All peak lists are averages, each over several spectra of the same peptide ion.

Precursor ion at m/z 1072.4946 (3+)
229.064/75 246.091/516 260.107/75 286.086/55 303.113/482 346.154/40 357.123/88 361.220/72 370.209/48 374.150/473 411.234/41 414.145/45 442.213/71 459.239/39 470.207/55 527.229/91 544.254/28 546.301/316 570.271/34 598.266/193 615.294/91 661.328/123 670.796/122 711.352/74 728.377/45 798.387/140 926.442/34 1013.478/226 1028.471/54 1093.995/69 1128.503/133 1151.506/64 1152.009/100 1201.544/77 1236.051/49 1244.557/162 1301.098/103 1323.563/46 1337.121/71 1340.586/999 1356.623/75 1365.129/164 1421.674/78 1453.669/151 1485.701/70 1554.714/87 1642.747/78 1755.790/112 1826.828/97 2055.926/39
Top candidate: NMGALGALSVDMTQANSTLPDDSQHDGQSVR
How sure: 99%
Competing matches: none in contention
Elemental formula: C129H211N41O51S2
Calculated monoisotopic mass: 3214.4619 Da
Share of listed intensity explained: 92%
Cleavages seen: 22 of 30
Protein's organism: Escherichia coli
Order not shown by the fragments: N1-M2, S9-V10, T13-Q14, N16-S17, P20-D21, G27-Q28, S29-R31
Assigned peaks: {"229.06": "b(2)-NH3", "246.09": "b(2)", "260.11": "internal-MGA", "286.09": "b(3)-NH3", "303.11": "b(3)", "346.15": "a(4)", "357.12": "b(4)-NH3", "361.22": "y(3)", "374.15": "b(4)", "470.21": "b(5)-NH3", "527.23": "b(6)-NH3", "544.25": "b(6)", "546.30": "y(5)", "598.27": "b(7)-NH3", "615.29": "b(7)", "661.33": "y(6)", "670.80": "y(12)²⁺", "711.35": "b(8)-NH3", "728.38": "b(8)", "798.39": "y(7)", "926.44": "y(8)", "1013.48": "y(9)", "1028.47": "y(19)²⁺", "1094.00": "y(20)²⁺", "1128.50": "y(10)", "1151.51": "y(21)²⁺", "1152.01": "y(21)²⁺ M+1", "1236.05": "y(23)-NH3²⁺", "1244.56": "y(23)²⁺", "1301.10": "y(24)²⁺", "1323.56": "y(12)-NH3", "1340.59": "y(12)", "1356.62": "y(26)-NH3²⁺", "1365.13": "y(26)²⁺", "1421.67": "y(27)²⁺", "1453.67": "y(13)", "1485.70": "y(29)²⁺", "1554.71": "y(14)", "1755.79": "y(16)", "1826.83": "y(17)", "2055.93": "y(19)"}

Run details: In terms of species, the sample is from Escherichia coli. Acquired with HCD fragmentation.